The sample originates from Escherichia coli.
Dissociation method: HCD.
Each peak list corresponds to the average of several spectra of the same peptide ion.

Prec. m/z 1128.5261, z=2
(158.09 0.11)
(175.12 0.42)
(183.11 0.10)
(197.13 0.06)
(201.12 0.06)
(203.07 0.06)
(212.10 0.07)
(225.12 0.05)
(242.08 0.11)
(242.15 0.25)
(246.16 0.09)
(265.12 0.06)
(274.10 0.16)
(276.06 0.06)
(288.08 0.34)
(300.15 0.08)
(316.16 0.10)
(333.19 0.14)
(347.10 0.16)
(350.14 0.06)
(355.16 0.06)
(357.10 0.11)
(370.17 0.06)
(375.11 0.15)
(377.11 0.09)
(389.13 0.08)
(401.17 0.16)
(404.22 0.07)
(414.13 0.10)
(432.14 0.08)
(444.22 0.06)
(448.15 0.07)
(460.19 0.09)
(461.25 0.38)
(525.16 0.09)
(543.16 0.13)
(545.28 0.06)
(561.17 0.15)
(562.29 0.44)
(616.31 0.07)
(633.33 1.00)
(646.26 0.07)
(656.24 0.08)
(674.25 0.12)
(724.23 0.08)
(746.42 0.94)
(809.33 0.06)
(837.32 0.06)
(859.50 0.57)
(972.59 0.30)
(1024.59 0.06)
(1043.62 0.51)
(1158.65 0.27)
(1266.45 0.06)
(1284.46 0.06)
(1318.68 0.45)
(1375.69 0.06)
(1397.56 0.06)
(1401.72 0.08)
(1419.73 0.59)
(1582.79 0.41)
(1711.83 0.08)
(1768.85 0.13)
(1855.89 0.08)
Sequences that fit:
  LN(+0.98)GDSGEYTC(+57.02)DALIIATGASAR | 0.99
Mods: deamidation on N2 and carbamidomethylation on C10; Elemental formula: C93H150N26O37S; Share of listed intensity explained: 83%; Cleavages seen: 18 of 21; Order not fixed by the main ion series: L1-D4
Assigned peaks:
y1-NH3: 158.09
y1: 175.12
a2: 201.12
int. DS: 203.07
y2: 246.16
int. YT: 265.12
int. SGE: 274.10
int. C(+57.02)D: 276.06
int. N(+0.98)GD: 288.08
int. DAL: 300.15
y3-NH3: 316.16
y3: 333.19
int. C(+57.02)DA: 347.10
int. GEY: 350.14
int. N(+0.98)GDS: 375.11
int. TC(+57.02)D: 377.11
int. DSGE: 389.13
b4: 401.17
y4: 404.22
y5-NH3: 444.22
int. TC(+57.02)DA: 448.15
int. C(+57.02)DAL: 460.19
y5: 461.25
y6: 562.29
y7-NH3: 616.31
y7: 633.33
y8: 746.42
a8: 809.33
b8: 837.32
y9: 859.50
y10: 972.59
y11: 1043.62
y12: 1158.65
b12-H2O: 1266.45
b12: 1284.46
y13: 1318.68
b13: 1397.56
y14-H2O: 1401.72
y14: 1419.73
y15: 1582.79
y16: 1711.83
y17: 1768.85
y18: 1855.89